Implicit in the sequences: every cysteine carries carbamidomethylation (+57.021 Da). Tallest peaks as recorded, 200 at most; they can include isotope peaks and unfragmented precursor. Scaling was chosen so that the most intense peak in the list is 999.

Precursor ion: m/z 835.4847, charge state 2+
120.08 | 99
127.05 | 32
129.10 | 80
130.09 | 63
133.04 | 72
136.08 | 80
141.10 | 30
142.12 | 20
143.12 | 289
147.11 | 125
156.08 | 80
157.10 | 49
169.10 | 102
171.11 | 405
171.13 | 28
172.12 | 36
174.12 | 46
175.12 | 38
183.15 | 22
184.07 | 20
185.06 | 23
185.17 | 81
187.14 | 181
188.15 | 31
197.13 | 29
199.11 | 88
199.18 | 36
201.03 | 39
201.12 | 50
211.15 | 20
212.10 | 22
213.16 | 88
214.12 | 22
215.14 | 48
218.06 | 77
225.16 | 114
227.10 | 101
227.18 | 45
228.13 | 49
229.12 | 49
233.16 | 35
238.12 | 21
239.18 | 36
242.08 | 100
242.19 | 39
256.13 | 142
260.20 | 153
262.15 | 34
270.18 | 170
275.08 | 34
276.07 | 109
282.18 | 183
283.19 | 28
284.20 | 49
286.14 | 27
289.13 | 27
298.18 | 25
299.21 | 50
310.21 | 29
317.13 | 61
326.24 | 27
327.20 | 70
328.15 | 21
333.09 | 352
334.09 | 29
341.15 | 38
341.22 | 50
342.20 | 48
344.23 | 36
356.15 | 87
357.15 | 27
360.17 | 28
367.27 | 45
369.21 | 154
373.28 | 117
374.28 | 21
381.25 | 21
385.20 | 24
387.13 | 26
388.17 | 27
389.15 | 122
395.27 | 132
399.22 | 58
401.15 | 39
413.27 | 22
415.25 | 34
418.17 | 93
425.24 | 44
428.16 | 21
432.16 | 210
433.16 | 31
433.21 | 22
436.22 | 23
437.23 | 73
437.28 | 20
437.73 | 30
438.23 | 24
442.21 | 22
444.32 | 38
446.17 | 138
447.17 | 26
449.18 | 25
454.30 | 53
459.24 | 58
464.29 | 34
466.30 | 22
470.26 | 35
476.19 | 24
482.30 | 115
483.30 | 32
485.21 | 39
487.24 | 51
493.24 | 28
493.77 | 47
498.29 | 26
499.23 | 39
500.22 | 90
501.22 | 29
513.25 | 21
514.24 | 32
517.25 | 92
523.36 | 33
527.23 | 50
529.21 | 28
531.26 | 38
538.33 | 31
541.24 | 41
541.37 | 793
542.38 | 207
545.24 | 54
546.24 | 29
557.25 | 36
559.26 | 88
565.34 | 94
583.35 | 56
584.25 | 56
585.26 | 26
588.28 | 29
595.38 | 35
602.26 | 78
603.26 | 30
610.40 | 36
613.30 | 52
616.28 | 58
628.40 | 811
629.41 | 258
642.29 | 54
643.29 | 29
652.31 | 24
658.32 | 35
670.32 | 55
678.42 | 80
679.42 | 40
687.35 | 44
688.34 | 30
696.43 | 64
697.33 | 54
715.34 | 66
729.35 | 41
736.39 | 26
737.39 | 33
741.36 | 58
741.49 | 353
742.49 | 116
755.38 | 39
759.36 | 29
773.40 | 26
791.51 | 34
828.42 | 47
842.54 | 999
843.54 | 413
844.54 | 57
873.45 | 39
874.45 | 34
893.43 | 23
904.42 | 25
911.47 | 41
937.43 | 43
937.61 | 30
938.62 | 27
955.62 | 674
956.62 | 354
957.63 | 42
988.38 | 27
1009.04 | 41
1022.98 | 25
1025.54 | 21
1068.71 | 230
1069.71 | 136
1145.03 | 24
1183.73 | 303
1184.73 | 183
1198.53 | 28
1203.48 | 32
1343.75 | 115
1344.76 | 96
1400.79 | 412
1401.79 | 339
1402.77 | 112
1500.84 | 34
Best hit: GLVGCDLLTISPALLK
Estimated confidence: 99%
Modifications: only the fixed ones
Elemental formula: C75H132N18O22S
Precursor mass error: +3.8 ppm
Peaks accounted for:
| m/z | ion |
|---|---|
| 129.10 | y1-H2O |
| 130.09 | y1-NH3 |
| 133.04 | imm C(cam) |
| 141.10 | internal-PA-CO |
| 143.12 | a2 |
| 147.11 | y1 |
| 157.10 | internal-VG |
| 169.10 | internal-PA |
| 171.11 | b2 |
| 172.12 | b2 isotope |
| 185.17 | internal-LV-CO |
| 187.14 | internal-LT-CO |
| 188.15 | internal-LT-CO isotope |
| 197.13 | internal-LT-H2O |
| 199.18 | internal-LL-CO |
| 201.12 | internal-IS |
| 213.16 | internal-LV |
| 215.14 | internal-LT |
| 218.06 | internal-GC |
| 227.18 | internal-LL |
| 229.12 | internal-DL |
| 238.12 | internal-SPA-H2O |
| 242.19 | a3 |
| 256.13 | internal-SPA |
| 260.20 | y2 |
| 270.18 | b3 |
| 276.07 | internal-CD |
| 282.18 | internal-PAL |
| 283.19 | internal-PAL isotope |
| 298.18 | internal-ISP |
| 299.21 | a4 |
| 317.13 | internal-VGC |
| 327.20 | b4 |
| 333.09 | internal-GCD |
| 334.09 | internal-GCD isotope |
| 342.20 | internal-DLL |
| 369.21 | internal-ISPA |
| 373.28 | y3 |
| 374.28 | y3 isotope |
| 389.15 | internal-CDL |
| 395.27 | internal-PALL |
| 399.22 | internal-TISP |
| 415.25 | internal-LTIS |
| 432.16 | internal-VGCD |
| 433.16 | internal-VGCD isotope |
| 444.32 | y4 |
| 446.17 | internal-GCDL |
| 447.17 | internal-GCDL isotope |
| 459.24 | a5 |
| 487.24 | b5 |
| 541.37 | y5 |
| 542.38 | y5 isotope |
| 584.25 | b6-H2O |
| 602.26 | b6 |
| 610.40 | y6-H2O |
| 628.40 | y6 |
| 629.41 | y6 isotope |
| 687.35 | a7 |
| 697.33 | b7-H2O |
| 715.34 | b7 |
| 741.49 | y7 |
| 742.49 | y7 isotope |
| 828.42 | b8 |
| 842.54 | y8 |
| 843.54 | y8 isotope |
| 844.54 | y8 2nd isotope |
| 911.47 | b9-H2O |
| 937.61 | y9-H2O |
| 955.62 | y9 |
| 956.62 | y9 isotope |
| 957.63 | y9 2nd isotope |
| 1068.71 | y10 |
| 1069.71 | y10 isotope |
| 1183.73 | y11 |
| 1184.73 | y11 isotope |
| 1343.75 | y12 |
| 1344.76 | y12 isotope |
| 1400.79 | y13 |
| 1401.79 | y13 isotope |

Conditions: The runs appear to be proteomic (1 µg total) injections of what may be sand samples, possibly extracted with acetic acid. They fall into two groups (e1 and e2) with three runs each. Proteins were cut into peptides with trypsin. Dissociation method: HCD.